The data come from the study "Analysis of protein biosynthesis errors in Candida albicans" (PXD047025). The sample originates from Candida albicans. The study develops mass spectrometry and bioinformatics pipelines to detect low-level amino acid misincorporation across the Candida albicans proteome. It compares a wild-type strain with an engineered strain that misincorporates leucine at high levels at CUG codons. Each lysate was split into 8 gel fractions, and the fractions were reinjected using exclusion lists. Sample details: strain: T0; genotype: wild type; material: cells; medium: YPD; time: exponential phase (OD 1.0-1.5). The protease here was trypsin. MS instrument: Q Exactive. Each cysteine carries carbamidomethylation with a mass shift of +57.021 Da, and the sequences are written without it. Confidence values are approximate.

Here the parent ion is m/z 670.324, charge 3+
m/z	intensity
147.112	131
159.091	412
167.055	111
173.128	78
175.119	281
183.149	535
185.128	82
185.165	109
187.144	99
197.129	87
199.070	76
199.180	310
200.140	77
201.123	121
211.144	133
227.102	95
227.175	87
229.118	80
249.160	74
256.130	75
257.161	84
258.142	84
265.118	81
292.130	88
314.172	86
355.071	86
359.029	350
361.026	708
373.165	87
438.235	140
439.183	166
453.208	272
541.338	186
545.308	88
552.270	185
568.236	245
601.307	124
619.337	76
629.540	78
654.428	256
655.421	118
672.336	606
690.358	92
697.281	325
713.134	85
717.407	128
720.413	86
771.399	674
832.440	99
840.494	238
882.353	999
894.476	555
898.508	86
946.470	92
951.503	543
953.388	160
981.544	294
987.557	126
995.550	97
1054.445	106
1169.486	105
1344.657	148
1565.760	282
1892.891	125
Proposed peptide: KVELALWDTAGQEDYDR
Est. probability: 0.99
Not ruled out: none close
Molecular formula: C88H133N23O31
Intensity explained: 30%
Cleavages seen: 10 of 16
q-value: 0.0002
Precursor neutral mass: 2007.950 Da
Residues whose order the peaks leave open: K1-A5, G11-Q12, Y15-D16
Explained peaks: 159.091 = W immonium, 175.119 = y1, 211.144 = b2-17, 314.172 = ELA internal, 453.208 = y3, 541.338 = b5, 568.236 = y4, 654.428 = b6, 697.281 = y5, 840.494 = b7, 882.353 = y7, 953.388 = y8, 1054.445 = y9, 1169.486 = y10